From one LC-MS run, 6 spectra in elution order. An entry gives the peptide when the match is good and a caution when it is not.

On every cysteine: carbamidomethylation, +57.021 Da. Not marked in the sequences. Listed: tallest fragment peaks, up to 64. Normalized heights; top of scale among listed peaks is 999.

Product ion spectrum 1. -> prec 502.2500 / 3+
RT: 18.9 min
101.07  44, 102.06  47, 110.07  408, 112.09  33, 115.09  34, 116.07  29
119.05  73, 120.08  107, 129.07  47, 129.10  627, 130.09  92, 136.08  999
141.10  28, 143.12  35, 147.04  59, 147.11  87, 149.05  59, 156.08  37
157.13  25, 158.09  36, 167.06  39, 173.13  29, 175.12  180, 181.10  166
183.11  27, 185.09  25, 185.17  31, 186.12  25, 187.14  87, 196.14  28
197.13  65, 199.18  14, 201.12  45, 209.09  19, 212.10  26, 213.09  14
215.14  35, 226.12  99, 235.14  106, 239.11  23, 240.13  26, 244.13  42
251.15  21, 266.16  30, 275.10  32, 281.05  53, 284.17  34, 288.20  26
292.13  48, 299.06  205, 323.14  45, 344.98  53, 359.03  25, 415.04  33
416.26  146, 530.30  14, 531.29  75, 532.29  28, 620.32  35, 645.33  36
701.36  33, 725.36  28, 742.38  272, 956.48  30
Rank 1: YQIDDKPNN[Deamidated]QIR (85%); else YQIDDKPN[Deamidated]NQIR (15%)
Labelled peaks (first sequence): 175.12 is y1+; 288.20 is y2+; 416.26 is y3+; 531.29 is y4+; 645.33 is y5+; 742.38 is y6+; 292.13 is b2+; 158.09 is y1-NH3+; 725.36 is y6-NH3+; 275.10 is b2-NH3+; 101.07 is immonium Q; 112.09 is immonium R-NH3; 136.08 is immonium Y

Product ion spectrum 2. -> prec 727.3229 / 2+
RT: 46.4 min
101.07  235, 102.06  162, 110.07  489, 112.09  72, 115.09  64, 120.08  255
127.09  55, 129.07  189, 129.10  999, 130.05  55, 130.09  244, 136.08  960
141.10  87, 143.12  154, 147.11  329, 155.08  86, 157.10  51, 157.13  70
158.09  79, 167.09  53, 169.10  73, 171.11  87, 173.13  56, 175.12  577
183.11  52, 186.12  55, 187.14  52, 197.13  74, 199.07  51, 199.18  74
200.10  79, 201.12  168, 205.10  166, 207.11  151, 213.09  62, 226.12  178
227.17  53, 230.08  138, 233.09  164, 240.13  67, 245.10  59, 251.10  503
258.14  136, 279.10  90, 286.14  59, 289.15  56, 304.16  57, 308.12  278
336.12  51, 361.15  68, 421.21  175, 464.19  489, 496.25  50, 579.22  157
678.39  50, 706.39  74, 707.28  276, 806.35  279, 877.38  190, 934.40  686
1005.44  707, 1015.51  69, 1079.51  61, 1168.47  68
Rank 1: LGN[Deamidated]YAGAVQDCER (99%)
Labelled peaks: 175.12 is y1+; 304.16 is y2+; 464.19 is y3+; 579.22 is y4+; 707.28 is y5+; 806.35 is y6+; 877.38 is y7+; 934.40 is y8+; 1005.44 is y9+; 171.11 is b2+; 286.14 is b3+; 158.09 is y1-NH3+; 143.12 is a2+; 258.14 is a3+; 129.07 is internal AG; 200.10 is internal AGA; 251.10 is internal N[Deamidated]Y-CO; 279.10 is internal N[Deamidated]Y; 336.12 is internal GN[Deamidated]Y; 101.07 is immonium Q; 102.06 is immonium E; 112.09 is immonium R-NH3; 136.08 is immonium Y

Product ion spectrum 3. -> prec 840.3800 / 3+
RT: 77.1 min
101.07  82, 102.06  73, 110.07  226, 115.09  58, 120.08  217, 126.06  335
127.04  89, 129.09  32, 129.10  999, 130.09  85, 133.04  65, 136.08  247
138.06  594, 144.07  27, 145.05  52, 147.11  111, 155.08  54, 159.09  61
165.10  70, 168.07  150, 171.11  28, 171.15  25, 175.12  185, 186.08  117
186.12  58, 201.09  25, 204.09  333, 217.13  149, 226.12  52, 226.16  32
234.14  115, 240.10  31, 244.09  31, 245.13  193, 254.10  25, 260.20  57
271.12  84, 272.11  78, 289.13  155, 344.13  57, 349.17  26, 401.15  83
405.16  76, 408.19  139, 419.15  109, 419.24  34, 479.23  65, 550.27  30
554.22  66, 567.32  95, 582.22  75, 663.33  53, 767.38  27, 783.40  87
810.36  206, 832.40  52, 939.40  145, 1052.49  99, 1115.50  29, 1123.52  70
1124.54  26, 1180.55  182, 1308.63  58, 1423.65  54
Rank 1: KCPFYAAEQ[Deamidated]DKGALEGSSCPFR (60%); else KCPFYAAEQDKGALEGSSCPFR with an M+1 precursor (30%)
Labelled peaks (first sequence): 175.12 is y1+; 419.24 is y3+; 810.36 is y7+; 939.40 is y8+; 1052.49 is y9+; 1123.52 is y10+; 1180.55 is y11+; 1308.63 is y12+; 1423.65 is y13+; 289.13 is b2+; 271.12 is b2-H2O+; 272.11 is b2-NH3+; 405.16 is internal CPF; 408.19 is internal PFY; 479.23 is internal PFYA; 550.27 is internal PFYAA; 102.06 is immonium E; 120.08 is immonium F; 133.04 is immonium C(cam); 136.08 is immonium Y

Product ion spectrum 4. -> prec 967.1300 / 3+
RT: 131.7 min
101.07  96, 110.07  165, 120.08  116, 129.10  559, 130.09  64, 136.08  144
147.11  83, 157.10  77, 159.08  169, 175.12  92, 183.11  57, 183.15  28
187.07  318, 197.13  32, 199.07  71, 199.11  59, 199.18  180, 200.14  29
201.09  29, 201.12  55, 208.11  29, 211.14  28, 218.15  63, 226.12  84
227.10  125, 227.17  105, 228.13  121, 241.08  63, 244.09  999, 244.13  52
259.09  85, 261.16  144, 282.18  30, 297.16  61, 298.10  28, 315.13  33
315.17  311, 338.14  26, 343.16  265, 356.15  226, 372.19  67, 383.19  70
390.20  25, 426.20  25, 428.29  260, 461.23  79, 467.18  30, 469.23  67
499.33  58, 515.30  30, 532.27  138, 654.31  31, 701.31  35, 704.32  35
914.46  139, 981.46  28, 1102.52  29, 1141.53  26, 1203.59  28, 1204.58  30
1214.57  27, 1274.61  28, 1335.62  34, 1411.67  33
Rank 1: DAGVQPEEISYINAHATSTPLGDAAENK with an M+1 precursor (85%); else another sequence or form (15%)
Labelled peaks: 147.11 is y1+; 261.16 is y2+; 390.20 is y3+; 461.23 is y4+; 532.27 is y5+; 704.32 is y7+; 914.46 is y9+; 1102.52 is y11+; 1203.59 is y12+; 1274.61 is y13+; 1411.67 is y14+; 1214.57 is y23++; 187.07 is b2+; 244.09 is b3+; 343.16 is b4+; 129.10 is y1-H2O+; 130.09 is y1-NH3+; 244.13 is y2-NH3+; 372.19 is y3-H2O+; 159.08 is a2+; 315.17 is a4+; 157.10 is internal GV; 183.11 is internal IS-H2O; 183.15 is internal PL-CO; 199.11 is internal TP; 200.14 is internal VQ-CO; 201.09 is internal AE; 201.12 is internal IS; 211.14 is internal PL; 226.12 is internal QP; 227.10 is internal PE; 228.13 is internal VQ; 241.08 is internal EE-H2O; 259.09 is internal EE; 315.13 is internal AEN; 338.14 is internal PEE-H2O; 356.15 is internal PEE; 383.19 is internal PLGD; 469.23 is internal PEEI; 101.07 is immonium Q; 110.07 is immonium H; 136.08 is immonium Y

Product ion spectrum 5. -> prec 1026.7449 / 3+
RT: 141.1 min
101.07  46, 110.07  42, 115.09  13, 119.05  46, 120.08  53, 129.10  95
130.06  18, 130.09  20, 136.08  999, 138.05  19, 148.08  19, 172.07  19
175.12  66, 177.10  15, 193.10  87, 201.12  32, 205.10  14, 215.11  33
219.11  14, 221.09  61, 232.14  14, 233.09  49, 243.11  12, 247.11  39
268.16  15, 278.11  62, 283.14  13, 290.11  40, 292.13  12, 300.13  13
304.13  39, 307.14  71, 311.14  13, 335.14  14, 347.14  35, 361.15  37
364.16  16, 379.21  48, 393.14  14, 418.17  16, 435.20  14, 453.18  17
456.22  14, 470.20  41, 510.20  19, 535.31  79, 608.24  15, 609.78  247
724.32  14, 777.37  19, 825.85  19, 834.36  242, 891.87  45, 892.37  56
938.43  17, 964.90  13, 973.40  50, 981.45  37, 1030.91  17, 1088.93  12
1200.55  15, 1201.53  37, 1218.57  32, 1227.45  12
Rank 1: GAYGGGYGGYDDYN[Deamidated]GYNDGYGFGSDRFGR (90%)
Labelled peaks: 175.12 is y1+; 232.14 is y2+; 379.21 is y3+; 535.31 is y4+; 268.16 is y4++; 1218.57 is y11+; 609.78 is y11++; 724.32 is y13++; 834.36 is y15++; 891.87 is y16++; 973.40 is y17++; 1030.91 is y18++; 292.13 is b3+; 215.11 is y2-NH3+; 777.37 is y7-NH3+; 981.45 is y9-NH3+; 1200.55 is y11-H2O+; 1201.53 is y11-NH3+; 825.85 is y15-NH3++; 964.90 is y17-NH3++; 608.24 is b7-H2O+; 101.07 is a2+; 172.07 is internal GGG; 177.10 is internal GF-CO; 193.10 is internal YG-CO; 205.10 is internal GF; 221.09 is internal YG; 278.11 is internal YN; 335.14 is internal GYN; 393.14 is internal YND; 120.08 is immonium F; 136.08 is immonium Y; 892.37 is y16++ isotope

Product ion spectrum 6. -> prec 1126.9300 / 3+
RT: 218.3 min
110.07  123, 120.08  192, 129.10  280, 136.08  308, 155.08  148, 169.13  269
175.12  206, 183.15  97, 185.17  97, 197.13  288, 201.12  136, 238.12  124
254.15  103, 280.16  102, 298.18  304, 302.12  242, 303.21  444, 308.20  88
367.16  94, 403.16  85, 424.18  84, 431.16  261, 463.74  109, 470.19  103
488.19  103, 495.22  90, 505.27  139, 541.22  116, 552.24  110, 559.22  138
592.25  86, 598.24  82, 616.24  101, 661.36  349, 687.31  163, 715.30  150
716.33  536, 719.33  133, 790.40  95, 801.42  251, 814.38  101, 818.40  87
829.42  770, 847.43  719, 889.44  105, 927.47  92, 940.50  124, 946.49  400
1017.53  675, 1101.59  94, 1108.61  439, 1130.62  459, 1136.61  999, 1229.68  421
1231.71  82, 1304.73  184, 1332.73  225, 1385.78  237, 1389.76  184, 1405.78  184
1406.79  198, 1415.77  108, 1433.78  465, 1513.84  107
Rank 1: Q[Deamidated]GLYDRLPPLPVTPGMEGAGVVIAVGEGVSDRK (70%); else QGLYDRLPPLPVTPGMEGAGVVIAVGEGVSDRK with an M+1 precursor (15%)
Labelled peaks (first sequence): 303.21 is y2+; 505.27 is y4+; 661.36 is y6+; 790.40 is y7+; 946.49 is y9+; 1017.53 is y10+; 1130.62 is y11+; 1229.68 is y12+; 1385.78 is y14+; 1513.84 is y16+; 847.43 is b7+; 129.10 is y1-H2O+; 716.33 is b6-H2O+; 829.42 is b7-H2O+; 463.74 is b8-H2O++; 1136.61 is b10-H2O+; 1332.73 is b12-H2O+; 1433.78 is b13-H2O+; 155.08 is internal PG; 169.13 is internal PV-CO; 197.13 is internal PV; 201.12 is internal VT; 280.16 is internal PVT-H2O; 298.18 is internal PVT; 308.20 is internal LPP; 136.08 is immonium Y

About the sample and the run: The sample originates from Homo sapiens. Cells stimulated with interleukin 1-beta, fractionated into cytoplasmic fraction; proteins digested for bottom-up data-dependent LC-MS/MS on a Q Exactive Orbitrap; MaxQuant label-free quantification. Conditions of this sample: strain: HUVEC (primary human umbilical vein endothelial cells); material: endothelial cells; treatment: interleukin 1-beta; extract: cytoplasmic fraction; method: Q Exactive, data-dependent acquisition, label-free. Proteins were subjected to digestion with trypsin. Precursors were fragmented using HCD.